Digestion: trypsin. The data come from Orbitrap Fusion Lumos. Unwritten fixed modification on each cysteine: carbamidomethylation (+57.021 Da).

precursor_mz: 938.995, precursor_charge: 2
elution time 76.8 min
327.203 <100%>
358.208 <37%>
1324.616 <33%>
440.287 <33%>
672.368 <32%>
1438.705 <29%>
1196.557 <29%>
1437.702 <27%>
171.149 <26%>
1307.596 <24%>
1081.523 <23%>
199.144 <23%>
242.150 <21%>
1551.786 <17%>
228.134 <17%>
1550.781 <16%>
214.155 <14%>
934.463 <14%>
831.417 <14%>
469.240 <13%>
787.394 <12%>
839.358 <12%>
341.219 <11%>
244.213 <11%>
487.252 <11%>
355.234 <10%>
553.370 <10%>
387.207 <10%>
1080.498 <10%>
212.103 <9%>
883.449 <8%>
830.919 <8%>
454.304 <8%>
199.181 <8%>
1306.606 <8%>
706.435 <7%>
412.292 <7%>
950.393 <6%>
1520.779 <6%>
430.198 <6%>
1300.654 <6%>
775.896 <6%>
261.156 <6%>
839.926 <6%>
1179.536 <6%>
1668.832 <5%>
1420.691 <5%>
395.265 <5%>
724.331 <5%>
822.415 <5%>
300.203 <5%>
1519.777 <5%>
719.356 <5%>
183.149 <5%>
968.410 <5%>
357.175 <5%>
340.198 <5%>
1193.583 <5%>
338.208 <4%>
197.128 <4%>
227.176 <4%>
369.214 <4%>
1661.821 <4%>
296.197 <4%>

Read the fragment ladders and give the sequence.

The precursor is at m/z 938.995, its charge is 2+, and its neutral mass is 1875.975 Da.

Series: y; read from: C-terminus; start: water plus a proton (19.018):
y2 261.156: +242.138 = perhaps E + L/I, or K + N (order unknown)
y3 358.208: +97.052 = P
y4 487.252: +129.044 = E
y6 672.368: +185.116 = perhaps G + K (order unknown)
y7 787.394: +115.026 = a mass that would fit D
y8 934.463: +147.069 = F
y9 1081.523: +147.060 = F
y10 1196.557: +115.034 = D
y11 1324.616: +128.059 = Q
y12 1437.702: +113.086 = L/I
y13 1550.781: +113.079 = L/I
Between the last y ion and the whole peptide (MH+): 326.20 = an unread stretch

For the b series, read from the N-terminus and start from a proton (1.007):
b2 199.144: +198.137 = a mass that would fit V + V
b3 327.203: +128.059 = Q
b4 440.287: +113.084 = L/I
b5 553.370: +113.083 = L/I
b? 1519.777: +966.407 = an unread stretch
Step from the last b ion to MH+ less water: 339.20 = an unread stretch

So far the sequence reads <gap 198.137>QLLQDFF<gap 115.026><gap 185.116>EP<gap 242.138>, with masses in place of the unread parts. L = Leu or Ile.

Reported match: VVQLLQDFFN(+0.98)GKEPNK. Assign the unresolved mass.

198.137: VV, 198.137 by calculation
115.026: N(+0.98), 115.027 by calculation
185.116: GK, 185.116 by calculation
242.138: NK, 242.138 by calculation
Peptide mass: 1875.973 Da (calculated).

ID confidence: 99%
Peak labels: 171.15 is a2+ | 199.14 is b2+ | 199.18 is internal-LL-CO | 212.10 is internal-PN | 214.16 is internal-QL-CO | 227.18 is internal-LL | 228.13 is internal-VQ | 242.15 is internal-QL | 261.16 is y2+ | 327.20 is b3+ | 340.20 is y3-H2O+ | 341.22 is internal-VQL | 355.23 is internal-QLL | 357.18 is internal-LQD | 358.21 is y3+ | 412.29 is a4+ | 440.29 is b4+ | 454.30 is internal-VQLL | 469.24 is y4-H2O+ | 487.25 is y4+ | 553.37 is b5+ | 672.37 is y6+ | 719.36 is y12++ | 775.90 is y13++ | 787.39 is y7+ | 830.92 is y14-H2O++ | 831.42 is y14-NH3++ | 839.93 is y14++ | 934.46 is y8+ | 1081.52 is y9+ | 1179.54 is y10-NH3+ | 1196.56 is y10+ | 1306.61 is y11-H2O+ | 1307.60 is y11-NH3+ | 1324.62 is y11+ | 1437.70 is y12+ | 1438.71 is y12+ isotope | 1519.78 is b13+ | 1520.78 is b13+ isotope | 1550.78 is y13+ | 1551.79 is y13+ isotope | 1661.82 is y14-NH3+